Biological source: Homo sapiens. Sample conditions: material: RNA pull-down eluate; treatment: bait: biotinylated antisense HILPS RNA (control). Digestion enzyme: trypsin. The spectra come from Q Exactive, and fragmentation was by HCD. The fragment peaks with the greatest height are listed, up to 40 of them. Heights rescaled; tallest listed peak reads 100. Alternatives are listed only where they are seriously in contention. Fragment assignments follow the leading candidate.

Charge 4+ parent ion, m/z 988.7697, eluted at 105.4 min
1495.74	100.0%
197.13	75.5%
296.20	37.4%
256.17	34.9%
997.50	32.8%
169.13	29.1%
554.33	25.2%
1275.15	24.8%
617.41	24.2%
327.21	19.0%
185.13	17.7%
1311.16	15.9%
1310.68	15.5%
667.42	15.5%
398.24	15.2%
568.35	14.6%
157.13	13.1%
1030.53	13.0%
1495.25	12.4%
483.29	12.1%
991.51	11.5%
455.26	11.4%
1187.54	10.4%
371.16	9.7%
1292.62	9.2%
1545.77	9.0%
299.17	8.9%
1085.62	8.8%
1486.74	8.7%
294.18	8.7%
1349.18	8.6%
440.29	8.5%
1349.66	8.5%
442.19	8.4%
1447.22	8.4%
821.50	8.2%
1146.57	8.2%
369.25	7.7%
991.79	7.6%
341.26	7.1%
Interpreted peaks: 294.18: y_2, 617.41: y_5, 821.50: y_7, 1085.62: y_9, 1275.15: y_22 2+, 1310.68: y_23 2+, 1447.22: y_26 2+, 1495.74: y_27 2+, 997.50: y_27 3+, 1030.53: y_28 3+, 185.13: b_2, 256.17: b_3, 369.25: b_4, 440.29: b_5, 568.35: b_7, 667.42: b_8, 1545.77: y_13-H2O, 1486.74: y_27-H2O 2+, 157.13: a_2, 341.26: a_4, 169.13: VP-CO internal, 197.13: VP internal, 296.20: VPV internal, 299.17: AAGV internal, 327.21: AIAA internal, 371.16: PGTD internal, 442.19: PGTDA internal
Top hit: AIAIAAGVPVVPGTDAPITSLHEAHEFSN(+0.98)TYGFPIIFK [80%]
Measured neutral mass: 3951.050 Da